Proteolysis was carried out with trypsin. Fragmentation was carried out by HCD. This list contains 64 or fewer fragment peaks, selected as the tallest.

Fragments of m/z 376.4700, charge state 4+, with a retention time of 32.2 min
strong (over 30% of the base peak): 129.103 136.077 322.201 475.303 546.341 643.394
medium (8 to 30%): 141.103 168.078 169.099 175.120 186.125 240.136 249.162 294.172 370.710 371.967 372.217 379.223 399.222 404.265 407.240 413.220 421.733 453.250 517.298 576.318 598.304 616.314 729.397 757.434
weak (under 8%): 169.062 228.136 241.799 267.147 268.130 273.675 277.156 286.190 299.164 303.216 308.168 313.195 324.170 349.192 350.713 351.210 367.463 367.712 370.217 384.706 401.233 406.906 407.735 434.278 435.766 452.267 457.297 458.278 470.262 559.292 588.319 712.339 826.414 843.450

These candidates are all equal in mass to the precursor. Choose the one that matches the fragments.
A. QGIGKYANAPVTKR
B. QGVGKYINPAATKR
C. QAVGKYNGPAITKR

QGVGKYINPAATKR, labeled B. b and y ions matched in the spectrum: 3 for A, 13 for B and 3 for C.

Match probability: 0.99
Marked peaks: 136.077 immonium Y, 141.103 internal-PA-CO, 168.078 b2-H2O, 169.062 b2-NH3, 169.099 internal-PA, 175.120 y1, 186.125 internal-GK, 228.136 internal-IN, 240.136 internal-PAA, 249.162 internal-YI-CO, 267.147 b3-H2O, 268.130 b3-NH3, 273.675 y5 2+, 277.156 internal-YI, 286.190 y2-NH3, 303.216 y2, 308.168 b6-H2O 2+, 313.195 y6-H2O 2+, 322.201 y6 2+, 324.170 b4-H2O, 349.192 internal-GKY, 370.217 y7-H2O 2+, 370.710 y7-NH3 2+, 371.967 prec-H2O 4+, 372.217 prec-NH3 4+, 379.223 y7 2+, 404.265 y3, 406.906 y11 3+, 407.240 y11 3+ M+1, 421.733 b8-H2O 2+, 435.766 y8 2+, 452.267 b5-H2O, 453.250 b5-NH3, 458.278 y4-NH3, 470.262 b9-H2O 2+, 475.303 y4, 517.298 y9 2+, 546.341 y5, 616.314 b6-NH3, 643.394 y6, 729.397 b7-NH3, 757.434 y7, 843.450 b8-NH3